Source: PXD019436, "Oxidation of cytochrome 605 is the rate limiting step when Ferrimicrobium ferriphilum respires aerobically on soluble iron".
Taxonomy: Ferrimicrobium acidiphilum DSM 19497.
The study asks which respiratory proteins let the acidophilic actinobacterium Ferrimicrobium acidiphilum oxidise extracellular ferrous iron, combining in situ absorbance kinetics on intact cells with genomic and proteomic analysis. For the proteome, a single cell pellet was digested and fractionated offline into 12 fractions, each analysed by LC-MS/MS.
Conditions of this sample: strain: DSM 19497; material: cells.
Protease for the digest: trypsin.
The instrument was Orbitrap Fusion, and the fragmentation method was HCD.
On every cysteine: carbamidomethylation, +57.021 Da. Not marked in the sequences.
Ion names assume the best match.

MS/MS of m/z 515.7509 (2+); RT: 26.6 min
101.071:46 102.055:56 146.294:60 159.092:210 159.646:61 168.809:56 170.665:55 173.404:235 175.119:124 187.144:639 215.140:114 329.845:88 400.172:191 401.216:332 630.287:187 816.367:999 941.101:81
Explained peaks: 102.06 is immonium E; 159.09 is immonium W; 175.12 is y1; 187.14 is a2; 215.14 is b2; 400.17 is y6-NH3²⁺; 401.22 is b3; 630.29 is b5; 816.37 is y6
Potential peptides: {"TIWNDPER": "99%"}
Modifications: none
Formula: C45H67N13O15
Protein: acetate--CoA ligase (acsA1, A0A0D8FU52)
Protein's organism: Ferrimicrobium acidiphilum
Precursor neutral mass: 1029.487 Da
Residues whose order the peaks leave open: T1-I2, N4-D5, P6-E7